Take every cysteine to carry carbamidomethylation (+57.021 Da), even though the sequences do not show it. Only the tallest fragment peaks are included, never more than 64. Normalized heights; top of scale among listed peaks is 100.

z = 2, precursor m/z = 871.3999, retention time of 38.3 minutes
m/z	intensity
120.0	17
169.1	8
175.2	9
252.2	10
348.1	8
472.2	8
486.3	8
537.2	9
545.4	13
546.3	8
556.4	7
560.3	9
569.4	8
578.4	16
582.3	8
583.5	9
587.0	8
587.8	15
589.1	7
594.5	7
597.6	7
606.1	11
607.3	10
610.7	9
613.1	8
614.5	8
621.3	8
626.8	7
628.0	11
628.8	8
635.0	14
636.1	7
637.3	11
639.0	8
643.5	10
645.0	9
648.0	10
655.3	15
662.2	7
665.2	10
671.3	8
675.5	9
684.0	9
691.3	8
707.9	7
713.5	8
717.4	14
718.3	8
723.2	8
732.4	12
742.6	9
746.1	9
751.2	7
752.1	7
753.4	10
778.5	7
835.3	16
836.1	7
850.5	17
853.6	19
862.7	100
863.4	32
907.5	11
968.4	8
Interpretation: GGFGGGGGGFRGGGGGGFGGGR
Reliability: 90%
Alternative assignments: none
Mods: none
Elemental formula: C73H104N28O23
Cleavages seen: 7 of 21
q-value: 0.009
Observed mass: 1740.785 Da
Peak labels:
y_1 175.2
y_10 778.5
y_11 835.3
y_15 2+ 626.8
y_16 2+ 655.3
y_17 2+ 684.0
b_10 751.2
b_11 907.5
b_7-H2O 472.2
a_5 348.1
a_10 723.2
precursor-H2O 2+ 862.7
precursor-NH3 2+ 863.4
immonium F 120.0
y_11 13C 836.1

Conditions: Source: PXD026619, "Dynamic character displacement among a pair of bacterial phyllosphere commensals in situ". Species listed for the study: Rhizobium sp. Leaf68 and Sphingomonas sp. Leaf257. Cleavage enzyme: trypsin. Note that the data were acquired on Orbitrap Fusion with HCD fragmentation. The fragment scans are low resolution (about ±0.5 m/z).